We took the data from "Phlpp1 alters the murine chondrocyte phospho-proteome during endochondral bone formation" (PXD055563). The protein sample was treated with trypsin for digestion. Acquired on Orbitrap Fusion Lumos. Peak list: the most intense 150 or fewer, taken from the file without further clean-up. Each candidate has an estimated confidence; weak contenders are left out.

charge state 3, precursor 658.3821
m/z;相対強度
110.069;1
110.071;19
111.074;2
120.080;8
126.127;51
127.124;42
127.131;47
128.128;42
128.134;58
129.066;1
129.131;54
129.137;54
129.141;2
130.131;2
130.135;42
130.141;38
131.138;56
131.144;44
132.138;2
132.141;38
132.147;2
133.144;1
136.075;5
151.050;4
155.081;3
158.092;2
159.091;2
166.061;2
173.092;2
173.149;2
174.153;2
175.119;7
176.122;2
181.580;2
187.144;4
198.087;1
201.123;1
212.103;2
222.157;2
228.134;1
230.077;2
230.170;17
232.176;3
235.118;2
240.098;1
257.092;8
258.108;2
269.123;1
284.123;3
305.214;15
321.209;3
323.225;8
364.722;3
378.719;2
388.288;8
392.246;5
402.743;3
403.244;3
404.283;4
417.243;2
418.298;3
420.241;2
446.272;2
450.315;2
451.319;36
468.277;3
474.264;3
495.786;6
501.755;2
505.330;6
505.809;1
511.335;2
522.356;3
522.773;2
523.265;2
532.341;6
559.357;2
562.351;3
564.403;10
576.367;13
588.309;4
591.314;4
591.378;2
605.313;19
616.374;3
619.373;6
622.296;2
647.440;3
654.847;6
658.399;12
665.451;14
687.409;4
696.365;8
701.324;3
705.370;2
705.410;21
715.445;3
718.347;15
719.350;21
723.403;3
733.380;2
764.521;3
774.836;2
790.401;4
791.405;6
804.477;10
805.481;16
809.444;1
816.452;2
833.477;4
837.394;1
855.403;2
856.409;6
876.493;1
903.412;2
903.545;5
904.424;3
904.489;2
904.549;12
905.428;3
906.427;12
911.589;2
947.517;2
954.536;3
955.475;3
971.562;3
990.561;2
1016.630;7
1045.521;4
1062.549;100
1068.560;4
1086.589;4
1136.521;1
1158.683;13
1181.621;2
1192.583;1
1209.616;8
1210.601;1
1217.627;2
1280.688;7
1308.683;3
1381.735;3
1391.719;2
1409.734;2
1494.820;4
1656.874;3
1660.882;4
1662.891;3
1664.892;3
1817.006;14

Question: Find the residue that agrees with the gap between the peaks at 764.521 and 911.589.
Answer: Difference 147.068, in line with phenylalanine (F) (residue mass 147.068).

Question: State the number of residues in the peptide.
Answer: The peptide has 12 residues.

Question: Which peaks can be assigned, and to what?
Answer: 451.319 (y1 +K(tmtpro)); 564.403 (y2 +L); 665.451 (y3 +T); 764.521 (y4 +V); 911.589 (y5 +F); 833.477 (b5); 417.243 (b5^2); 947.517 (b6 +N); 474.264 (b6^2); 1062.549 (b7 +D); 1209.616 (b8 +F); 605.313 (b8^2); 1308.683 (b9 +V); 654.847 (b9^2); 1409.734 (b10 +T); 705.370 (b10^2); 647.440 (y3-H2O); 1494.820 (y11-H2O); 616.374 (b3-NH3); 687.409 (b4-NH3); 816.452 (b5-NH3); 1045.521 (b7-NH3); 522.773 (b7-H2O^2); 523.265 (b7-NH3^2); 1192.583 (b8-NH3); 1391.719 (b10-H2O); 696.365 (b10-H2O^2); 805.481 (a5); 1181.621 (a8); 1280.688 (a9); 1381.735 (a10); 120.080 (immonium F); 305.214 (whole tag); 126.127 (tag reporter); 127.124 (tag reporter); 127.131 (tag reporter); 128.128 (tag reporter); 128.134 (tag reporter); 129.131 (tag reporter); 129.137 (tag reporter); 129.141 (tag reporter); 130.131 (tag reporter); 130.135 (tag reporter); 130.141 (tag reporter); 131.138 (tag reporter); 131.144 (tag reporter); 132.138 (tag reporter); 132.141 (tag reporter); 132.147 (tag reporter); 133.144 (tag reporter)

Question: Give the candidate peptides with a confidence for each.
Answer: (tmtpro)-RTAAENDFVTLK(tmtpro) (0.99)
Probably co-isolated: (tmtpro)-VTAEVVLVHPGGGSTSR/3 at m/z 657.37, with 175.119 (y1); 505.330 (b2); 576.367 (b3); 705.410 (b4); 718.347 (y8); 804.477 (b5); 855.403 (y9); 903.545 (b6); 1016.630 (b7)